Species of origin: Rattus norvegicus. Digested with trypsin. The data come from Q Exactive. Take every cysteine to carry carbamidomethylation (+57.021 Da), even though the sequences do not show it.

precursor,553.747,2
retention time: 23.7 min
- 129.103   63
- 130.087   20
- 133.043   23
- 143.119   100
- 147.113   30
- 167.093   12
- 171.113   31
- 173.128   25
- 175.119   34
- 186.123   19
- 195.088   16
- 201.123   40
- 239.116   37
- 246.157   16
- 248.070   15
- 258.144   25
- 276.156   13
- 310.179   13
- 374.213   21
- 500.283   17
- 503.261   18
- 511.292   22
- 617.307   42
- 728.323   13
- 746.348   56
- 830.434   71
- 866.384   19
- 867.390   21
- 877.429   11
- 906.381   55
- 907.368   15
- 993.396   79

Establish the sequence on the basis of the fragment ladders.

With m/z 553.747 and charge 2+, the precursor has a neutral mass of 1105.479 Da.

From a start of water plus a proton (19.018), the y ions read from the C-terminal end:
y1 175.119: +156.101 = R
y2 246.157: +71.038 = A
y3 374.213: +128.056 = Q
y4 503.261: +129.048 = E
y5 617.307: +114.046 = N
y6 746.348: +129.041 = E
y7 906.381: +160.033 = C(+57.02)
y8 993.396: +87.015 = S
Taking the last y ion from MH+ leaves 113.09 = L/I

Peptide matched to the spectrum: ISCENEQAR, computed mass 1105.482 Da. The ladders do not distinguish L from I.

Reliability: very high
Identified fragments:
993.396  y8
746.348  y6
906.381  y7
617.307  y5
201.123  b2
175.119  y1
173.128  a2
133.043  C(cam) immonium
374.213  y3
503.261  y4
246.157  y2
248.070  SC internal
728.323  y6-H2O